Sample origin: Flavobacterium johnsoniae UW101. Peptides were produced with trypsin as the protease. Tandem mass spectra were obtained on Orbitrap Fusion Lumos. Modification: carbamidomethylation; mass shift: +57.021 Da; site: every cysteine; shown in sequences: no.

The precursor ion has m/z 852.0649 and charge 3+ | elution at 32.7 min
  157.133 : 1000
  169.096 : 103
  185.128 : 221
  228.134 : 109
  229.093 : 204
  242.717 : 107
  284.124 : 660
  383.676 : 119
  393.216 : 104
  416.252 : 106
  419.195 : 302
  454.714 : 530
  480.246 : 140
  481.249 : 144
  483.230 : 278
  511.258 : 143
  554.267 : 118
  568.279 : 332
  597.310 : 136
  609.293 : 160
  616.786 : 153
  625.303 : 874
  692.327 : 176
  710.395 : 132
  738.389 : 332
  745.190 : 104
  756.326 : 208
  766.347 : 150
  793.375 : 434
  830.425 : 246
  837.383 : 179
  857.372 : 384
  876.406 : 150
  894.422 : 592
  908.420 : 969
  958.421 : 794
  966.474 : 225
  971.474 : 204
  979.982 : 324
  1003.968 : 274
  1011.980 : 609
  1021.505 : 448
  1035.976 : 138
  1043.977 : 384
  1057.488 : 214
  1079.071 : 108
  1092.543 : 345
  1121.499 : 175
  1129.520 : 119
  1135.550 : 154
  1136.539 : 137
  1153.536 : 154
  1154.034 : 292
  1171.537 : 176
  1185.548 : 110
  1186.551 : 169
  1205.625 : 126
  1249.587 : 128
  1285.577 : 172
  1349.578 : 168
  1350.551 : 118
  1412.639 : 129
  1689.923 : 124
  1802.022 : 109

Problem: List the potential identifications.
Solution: ALPADPRNDAAINNYTTM[Oxidation]ESM[Oxidation]VK
Assignment confidence: 99%

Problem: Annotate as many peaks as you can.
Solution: 157.133 (a2); 625.303 (internal PRNDAA); 958.421 (y8); 284.124 (internal PAD); 1011.980 (y18-CH4SO++); 894.422 (y8-CH4SO); 1021.505 (b10); 793.375 (y7-CH4SO); 857.372 (y7); 1043.977 (y18++); 1092.543 (b11); 1154.034 (y21-CH4SO++ isotope); 483.230 (internal DPRN); 185.128 (b2); 1057.488 (y9-CH4SO); 756.326 (y6); 692.327 (y6-CH4SO); 1285.577 (y11-CH4SO); 1349.578 (y11); 609.293 (y5); 1153.536 (y21-CH4SO++); 511.258 (b10++); 480.246 (y4); 1205.625 (b12); 554.267 (internal PRNDA); 1185.548 (y21++); 416.252 (y4-CH4SO); 393.216 (y3)

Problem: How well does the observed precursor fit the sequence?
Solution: Calculation gives m/z 852.0686, hence an error of -4.3 ppm.